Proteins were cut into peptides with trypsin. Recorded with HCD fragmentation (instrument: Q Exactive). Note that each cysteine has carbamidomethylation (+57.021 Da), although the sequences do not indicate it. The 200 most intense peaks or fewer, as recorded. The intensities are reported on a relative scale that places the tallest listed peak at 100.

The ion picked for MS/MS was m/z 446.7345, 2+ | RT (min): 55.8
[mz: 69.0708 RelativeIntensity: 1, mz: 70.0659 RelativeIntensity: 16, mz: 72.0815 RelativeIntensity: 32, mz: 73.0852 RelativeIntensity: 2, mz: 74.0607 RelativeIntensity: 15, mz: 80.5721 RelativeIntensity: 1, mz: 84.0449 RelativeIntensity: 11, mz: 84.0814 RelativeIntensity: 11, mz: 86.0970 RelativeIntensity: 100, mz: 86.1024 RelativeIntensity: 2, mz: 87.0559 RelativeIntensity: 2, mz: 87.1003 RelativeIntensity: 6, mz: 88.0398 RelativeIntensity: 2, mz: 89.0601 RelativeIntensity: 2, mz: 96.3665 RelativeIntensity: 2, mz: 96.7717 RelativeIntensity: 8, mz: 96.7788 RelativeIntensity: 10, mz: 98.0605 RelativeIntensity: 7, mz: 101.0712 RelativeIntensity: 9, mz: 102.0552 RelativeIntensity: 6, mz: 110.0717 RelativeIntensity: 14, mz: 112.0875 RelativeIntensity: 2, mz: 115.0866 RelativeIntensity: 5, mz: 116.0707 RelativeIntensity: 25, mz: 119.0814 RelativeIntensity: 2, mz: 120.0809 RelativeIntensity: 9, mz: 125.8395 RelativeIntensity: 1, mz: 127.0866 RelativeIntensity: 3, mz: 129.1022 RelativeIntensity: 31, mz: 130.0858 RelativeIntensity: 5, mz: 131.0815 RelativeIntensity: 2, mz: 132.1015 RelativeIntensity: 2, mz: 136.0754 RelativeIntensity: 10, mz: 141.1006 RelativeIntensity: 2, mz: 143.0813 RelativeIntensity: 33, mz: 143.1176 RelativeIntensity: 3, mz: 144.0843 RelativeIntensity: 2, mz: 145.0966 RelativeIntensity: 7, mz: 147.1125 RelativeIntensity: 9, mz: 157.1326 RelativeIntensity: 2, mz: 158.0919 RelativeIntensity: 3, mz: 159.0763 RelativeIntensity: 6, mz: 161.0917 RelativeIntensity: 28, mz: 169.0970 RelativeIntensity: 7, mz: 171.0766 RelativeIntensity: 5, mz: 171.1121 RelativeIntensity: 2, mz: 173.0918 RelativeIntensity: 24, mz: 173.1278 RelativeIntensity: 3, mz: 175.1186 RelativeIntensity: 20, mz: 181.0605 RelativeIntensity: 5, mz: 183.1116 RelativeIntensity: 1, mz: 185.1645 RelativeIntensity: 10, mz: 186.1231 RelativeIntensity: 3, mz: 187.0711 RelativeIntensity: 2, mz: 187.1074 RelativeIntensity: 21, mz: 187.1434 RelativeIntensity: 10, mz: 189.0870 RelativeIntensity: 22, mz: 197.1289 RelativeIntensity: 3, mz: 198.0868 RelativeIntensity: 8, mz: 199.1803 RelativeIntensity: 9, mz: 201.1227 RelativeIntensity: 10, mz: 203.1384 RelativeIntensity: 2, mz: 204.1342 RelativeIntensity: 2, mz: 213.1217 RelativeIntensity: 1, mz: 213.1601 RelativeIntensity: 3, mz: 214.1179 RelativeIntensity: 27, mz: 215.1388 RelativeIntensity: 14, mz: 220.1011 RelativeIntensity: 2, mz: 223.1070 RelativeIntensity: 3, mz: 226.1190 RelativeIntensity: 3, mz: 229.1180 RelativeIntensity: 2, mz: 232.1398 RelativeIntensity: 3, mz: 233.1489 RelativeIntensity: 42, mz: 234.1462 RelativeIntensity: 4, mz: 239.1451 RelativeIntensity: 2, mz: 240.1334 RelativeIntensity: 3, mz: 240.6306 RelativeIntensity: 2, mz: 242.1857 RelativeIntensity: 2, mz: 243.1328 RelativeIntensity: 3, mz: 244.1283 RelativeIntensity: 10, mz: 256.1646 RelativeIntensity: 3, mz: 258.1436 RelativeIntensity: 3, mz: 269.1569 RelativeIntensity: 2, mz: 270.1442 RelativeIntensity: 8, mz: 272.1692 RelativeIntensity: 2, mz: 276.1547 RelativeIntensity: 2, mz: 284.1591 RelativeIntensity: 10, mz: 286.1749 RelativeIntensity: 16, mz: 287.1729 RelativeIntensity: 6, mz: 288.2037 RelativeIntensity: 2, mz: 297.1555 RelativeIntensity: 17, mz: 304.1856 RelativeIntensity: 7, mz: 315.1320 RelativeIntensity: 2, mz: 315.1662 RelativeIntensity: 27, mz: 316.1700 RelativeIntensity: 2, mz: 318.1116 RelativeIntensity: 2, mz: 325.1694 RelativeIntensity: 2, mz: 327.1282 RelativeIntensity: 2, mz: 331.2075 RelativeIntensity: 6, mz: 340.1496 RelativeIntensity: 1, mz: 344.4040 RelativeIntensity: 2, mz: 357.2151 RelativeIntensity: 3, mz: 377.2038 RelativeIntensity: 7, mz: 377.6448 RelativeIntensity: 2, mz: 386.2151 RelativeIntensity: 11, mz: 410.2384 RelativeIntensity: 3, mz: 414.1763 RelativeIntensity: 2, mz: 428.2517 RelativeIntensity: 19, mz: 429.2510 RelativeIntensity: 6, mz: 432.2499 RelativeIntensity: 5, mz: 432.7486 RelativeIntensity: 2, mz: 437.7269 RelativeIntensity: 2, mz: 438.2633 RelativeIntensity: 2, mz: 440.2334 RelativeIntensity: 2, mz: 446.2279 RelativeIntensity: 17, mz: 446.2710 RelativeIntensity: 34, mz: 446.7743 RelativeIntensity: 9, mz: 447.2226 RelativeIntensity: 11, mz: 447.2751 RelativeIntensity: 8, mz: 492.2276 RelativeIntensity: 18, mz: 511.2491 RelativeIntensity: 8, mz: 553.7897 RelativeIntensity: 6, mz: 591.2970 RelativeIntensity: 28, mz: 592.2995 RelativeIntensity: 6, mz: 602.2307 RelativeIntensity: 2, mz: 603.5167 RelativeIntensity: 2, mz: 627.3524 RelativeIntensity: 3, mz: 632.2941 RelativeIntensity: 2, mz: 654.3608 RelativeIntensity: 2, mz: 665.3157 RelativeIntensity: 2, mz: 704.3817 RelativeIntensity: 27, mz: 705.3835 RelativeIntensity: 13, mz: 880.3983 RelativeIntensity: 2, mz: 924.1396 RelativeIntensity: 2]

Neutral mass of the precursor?
Taking the proton mass 1.00728 off the m/z and then multiplying by 2 gives 891.454 Da.

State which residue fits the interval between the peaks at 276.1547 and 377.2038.
They sit 101.0491 apart, and that matches threonine (T) (residue mass 101.0477).

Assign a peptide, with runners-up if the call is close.
STLVDTEK - 99%

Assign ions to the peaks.
y1 +K at 147.1125, y2 +E at 276.1547, y3 +T at 377.2038, y4 +D at 492.2276, y5 +V at 591.2970, y6 +L at 704.3817, b2 +ST at 189.0870, y1-H2O at 129.1022, y1-NH3 at 130.0858, y2-H2O at 258.1436, b2-H2O at 171.0766, b3-H2O at 284.1591, a2 at 161.0917, p-H2O++ at 437.7269, imm V at 72.0815, imm T at 74.0607, imm E-H2O at 84.0449, imm K-NH3 at 84.0814, imm L/I at 86.0970, imm D at 88.0398, imm E at 102.0552, imm V isotope at 73.0852, imm L/I isotope at 87.1003, y5 isotope at 592.2995, y6 isotope at 705.3835

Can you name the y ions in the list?
y1, y2, y3, y4, y5 and y6.

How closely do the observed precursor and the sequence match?
Error -0.5 ppm vs. calculated m/z 446.7347.

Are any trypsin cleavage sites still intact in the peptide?
None were missed.